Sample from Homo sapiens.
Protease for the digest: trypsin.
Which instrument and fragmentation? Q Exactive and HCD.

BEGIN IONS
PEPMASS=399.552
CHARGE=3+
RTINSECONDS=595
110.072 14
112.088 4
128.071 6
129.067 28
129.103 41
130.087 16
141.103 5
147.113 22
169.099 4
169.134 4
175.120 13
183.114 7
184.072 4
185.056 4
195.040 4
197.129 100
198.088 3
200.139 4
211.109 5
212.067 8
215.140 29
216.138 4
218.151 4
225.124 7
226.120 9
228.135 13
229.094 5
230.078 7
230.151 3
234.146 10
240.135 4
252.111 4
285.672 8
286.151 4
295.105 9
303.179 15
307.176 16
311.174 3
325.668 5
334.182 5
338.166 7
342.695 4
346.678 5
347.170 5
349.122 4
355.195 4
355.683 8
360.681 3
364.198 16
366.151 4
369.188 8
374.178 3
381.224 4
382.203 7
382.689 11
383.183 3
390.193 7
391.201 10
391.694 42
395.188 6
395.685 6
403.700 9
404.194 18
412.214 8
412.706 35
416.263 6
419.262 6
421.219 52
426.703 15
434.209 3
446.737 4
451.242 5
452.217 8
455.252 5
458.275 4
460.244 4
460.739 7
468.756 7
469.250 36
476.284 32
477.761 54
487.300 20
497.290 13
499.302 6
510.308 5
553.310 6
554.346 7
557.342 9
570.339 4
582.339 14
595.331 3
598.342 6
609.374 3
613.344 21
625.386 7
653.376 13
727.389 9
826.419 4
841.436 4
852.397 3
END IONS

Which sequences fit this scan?
EILNNHGK(+57.02)SK - very likely

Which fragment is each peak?
- H immonium, 110.072
- y1-H2O, 129.103
- y1-NH3, 130.087
- y1, 147.113
- a2, 215.140
- y2-H2O, 216.138
- b2-H2O, 225.124
- y2, 234.146
- y5 2+, 307.176
- y6-H2O 2+, 355.195
- y6-NH3 2+, 355.683
- y6 2+, 364.198
- int NNH, 366.151
- y7-H2O 2+, 412.214
- y7-NH3 2+, 412.706
- y3, 419.262
- y7 2+, 421.219
- y4-H2O, 458.275
- y8-H2O 2+, 468.756
- y8-NH3 2+, 469.250
- y4, 476.284
- y8 2+, 477.761
- y5-H2O, 595.331
- y5, 613.344
- y6, 727.389
- y7, 841.436

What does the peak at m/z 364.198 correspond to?
The peak at m/z 364.198 is assigned to y6 2+, which represents the last 6 residues (NHGKSK), charge 2+.

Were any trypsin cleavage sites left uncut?
Count: 0.